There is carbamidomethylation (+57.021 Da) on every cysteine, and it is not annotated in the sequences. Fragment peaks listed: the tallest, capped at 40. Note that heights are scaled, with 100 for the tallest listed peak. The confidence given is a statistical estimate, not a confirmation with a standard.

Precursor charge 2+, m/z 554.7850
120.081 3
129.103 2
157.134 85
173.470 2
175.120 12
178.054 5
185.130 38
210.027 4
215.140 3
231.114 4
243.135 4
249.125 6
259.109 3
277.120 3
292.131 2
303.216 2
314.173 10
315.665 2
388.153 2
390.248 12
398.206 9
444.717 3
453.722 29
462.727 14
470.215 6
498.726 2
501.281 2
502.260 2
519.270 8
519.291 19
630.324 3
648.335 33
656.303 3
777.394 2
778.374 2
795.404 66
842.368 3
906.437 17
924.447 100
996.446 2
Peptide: AIEFEESKR
Estimated confidence: 0.99
Not ruled out: -
Modified residues: none
Calculated mass: 1107.5560 Da
Error: -0.5 ppm
Matched intensity: 92%
Cleavages seen: 8 of 8
Source protein: 3-hydroxyacyl-[acyl-carrier-protein] dehydratase (fabZ, Q1Q2X5)
Residues: 23-31
Order not fixed by the main ion series: none
Identified fragments: {"924.447": "y7", "157.134": "a2", "795.404": "y6", "185.130": "b2", "648.335": "y5", "453.722": "y7-H2O 2+", "519.291": "y4", "906.437": "y7-H2O", "462.727": "y7 2+", "175.120": "y1", "390.248": "y3", "314.173": "b3", "398.206": "y6 2+", "519.270": "y8 2+", "249.125": "internal-EF-CO", "243.135": "internal-IE", "630.324": "y5-H2O", "215.140": "internal-IE-CO", "277.120": "internal-EF", "259.109": "internal-EF-H2O", "120.081": "imm F", "502.260": "y4-NH3", "303.216": "y2", "777.394": "y6-H2O", "315.665": "y5-H2O 2+", "501.281": "y4-H2O", "778.374": "y6-NH3"}

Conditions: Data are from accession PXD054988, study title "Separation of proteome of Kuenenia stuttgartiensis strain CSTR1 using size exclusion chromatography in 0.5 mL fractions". Organism of origin: Candidatus Kuenenia stuttgartensis. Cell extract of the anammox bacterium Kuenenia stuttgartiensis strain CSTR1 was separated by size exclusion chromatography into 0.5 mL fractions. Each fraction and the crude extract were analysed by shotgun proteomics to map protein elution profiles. Protease: trypsin. MS/MS on Orbitrap Fusion, fragmentation by HCD.